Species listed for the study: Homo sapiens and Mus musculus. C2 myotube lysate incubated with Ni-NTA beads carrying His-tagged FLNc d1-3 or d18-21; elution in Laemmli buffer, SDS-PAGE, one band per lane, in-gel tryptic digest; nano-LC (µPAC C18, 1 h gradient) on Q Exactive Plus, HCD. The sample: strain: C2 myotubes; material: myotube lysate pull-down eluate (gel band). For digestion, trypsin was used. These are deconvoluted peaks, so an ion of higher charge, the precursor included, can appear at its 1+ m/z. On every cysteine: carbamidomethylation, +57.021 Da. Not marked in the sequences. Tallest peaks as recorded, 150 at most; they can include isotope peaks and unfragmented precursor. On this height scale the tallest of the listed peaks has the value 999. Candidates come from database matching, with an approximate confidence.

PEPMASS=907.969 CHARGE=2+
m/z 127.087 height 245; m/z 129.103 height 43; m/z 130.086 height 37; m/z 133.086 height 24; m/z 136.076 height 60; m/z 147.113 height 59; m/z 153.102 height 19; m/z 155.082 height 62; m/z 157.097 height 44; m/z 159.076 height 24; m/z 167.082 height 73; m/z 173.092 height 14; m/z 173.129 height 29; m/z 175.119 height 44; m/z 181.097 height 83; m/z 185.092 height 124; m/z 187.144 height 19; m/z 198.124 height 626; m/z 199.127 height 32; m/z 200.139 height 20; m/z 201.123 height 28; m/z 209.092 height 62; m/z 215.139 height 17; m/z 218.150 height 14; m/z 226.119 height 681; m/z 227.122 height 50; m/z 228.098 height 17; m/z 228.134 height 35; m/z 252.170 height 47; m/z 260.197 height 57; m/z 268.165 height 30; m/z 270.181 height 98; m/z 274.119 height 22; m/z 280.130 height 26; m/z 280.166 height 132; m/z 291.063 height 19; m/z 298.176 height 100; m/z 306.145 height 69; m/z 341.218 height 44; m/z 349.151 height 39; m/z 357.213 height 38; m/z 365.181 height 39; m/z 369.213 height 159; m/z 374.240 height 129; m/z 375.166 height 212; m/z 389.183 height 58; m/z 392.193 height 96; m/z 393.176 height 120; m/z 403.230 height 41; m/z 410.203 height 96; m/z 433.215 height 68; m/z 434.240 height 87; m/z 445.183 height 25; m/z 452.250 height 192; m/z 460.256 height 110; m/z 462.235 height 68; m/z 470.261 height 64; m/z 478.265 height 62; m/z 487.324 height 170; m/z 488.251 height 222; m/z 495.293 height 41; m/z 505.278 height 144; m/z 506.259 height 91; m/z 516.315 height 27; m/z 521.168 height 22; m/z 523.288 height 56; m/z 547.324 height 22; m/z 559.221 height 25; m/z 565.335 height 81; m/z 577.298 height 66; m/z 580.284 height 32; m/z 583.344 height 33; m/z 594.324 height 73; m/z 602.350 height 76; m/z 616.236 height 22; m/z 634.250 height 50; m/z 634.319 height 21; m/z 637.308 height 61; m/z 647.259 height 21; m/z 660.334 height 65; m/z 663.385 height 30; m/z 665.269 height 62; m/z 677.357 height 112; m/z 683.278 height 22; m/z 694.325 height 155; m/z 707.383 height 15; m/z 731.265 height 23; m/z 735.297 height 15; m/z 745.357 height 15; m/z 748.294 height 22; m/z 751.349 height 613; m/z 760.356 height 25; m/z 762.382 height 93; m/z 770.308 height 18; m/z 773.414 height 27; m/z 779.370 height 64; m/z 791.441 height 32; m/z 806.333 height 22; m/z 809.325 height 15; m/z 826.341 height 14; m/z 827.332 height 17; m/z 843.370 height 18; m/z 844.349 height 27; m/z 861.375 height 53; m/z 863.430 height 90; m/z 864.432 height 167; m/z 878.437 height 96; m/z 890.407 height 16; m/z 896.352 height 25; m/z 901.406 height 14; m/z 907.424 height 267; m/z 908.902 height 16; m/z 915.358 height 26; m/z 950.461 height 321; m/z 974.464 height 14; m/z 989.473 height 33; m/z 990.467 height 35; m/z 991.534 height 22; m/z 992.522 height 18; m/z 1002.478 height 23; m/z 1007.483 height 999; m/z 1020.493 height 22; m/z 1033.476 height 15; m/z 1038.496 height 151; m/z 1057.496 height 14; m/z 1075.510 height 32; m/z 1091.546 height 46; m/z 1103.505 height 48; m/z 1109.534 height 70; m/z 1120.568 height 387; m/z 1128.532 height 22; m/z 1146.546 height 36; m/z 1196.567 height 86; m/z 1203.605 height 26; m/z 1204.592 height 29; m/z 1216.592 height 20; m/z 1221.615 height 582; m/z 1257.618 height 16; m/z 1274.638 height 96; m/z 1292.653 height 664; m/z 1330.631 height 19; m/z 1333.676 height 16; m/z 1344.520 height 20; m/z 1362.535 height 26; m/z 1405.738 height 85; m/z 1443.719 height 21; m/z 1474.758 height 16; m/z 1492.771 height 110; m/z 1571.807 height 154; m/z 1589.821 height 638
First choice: (+26)-QAPSIATIGSTCDLNLK [fair]
Measured neutral mass: 1813.923 Da
Fragment ions: [(127.087, "a1"), (129.103, "y1-H2O"), (130.086, "y1-NH3"), (147.113, "y1"), (155.082, "b1"), (157.097, "internal PS-CO"), (167.082, "internal PS-H2O"), (173.092, "internal AT"), (173.129, "internal SI-CO"), (185.092, "internal PS"), (187.144, "internal TI-CO"), (198.124, "a2"), (199.127, "a2 13C"), (200.139, "internal LN-CO"), (201.123, "internal SI"), (209.092, "b2-NH3"), (215.139, "internal TI"), (226.119, "b2"), (227.122, "b2 13C"), (228.134, "internal LN"), (260.197, "y2"), (280.166, "internal PSI-H2O"), (298.176, "internal PSI"), (306.145, "b3-NH3"), (341.218, "internal LNL"), (357.213, "y3-NH3"), (369.213, "internal APSI"), (374.240, "y3"), (392.193, "b4-H2O"), (393.176, "b4-NH3"), (410.203, "b4"), (470.261, "internal PSIAT"), (487.324, "y4"), (495.293, "a5"), (505.278, "b5-H2O"), (506.259, "b5-NH3"), (523.288, "b5"), (577.298, "b6-NH3"), (583.344, "internal PSIATI"), (594.324, "b6"), (602.350, "y5"), (677.357, "b7-H2O"), (745.357, "y6-NH3"), (762.382, "y6"), (863.430, "y7"), (950.461, "y8"), (989.473, "y9-H2O"), (1007.483, "y9"), (1120.568, "y10"), (1196.567, "b12-NH3"), (1203.605, "y11-H2O"), (1204.592, "y11-NH3"), (1221.615, "y11"), (1274.638, "y12-H2O"), (1292.653, "y12"), (1405.738, "y13"), (1474.758, "y14-H2O"), (1492.771, "y14"), (1571.807, "y15-H2O"), (1589.821, "y15")]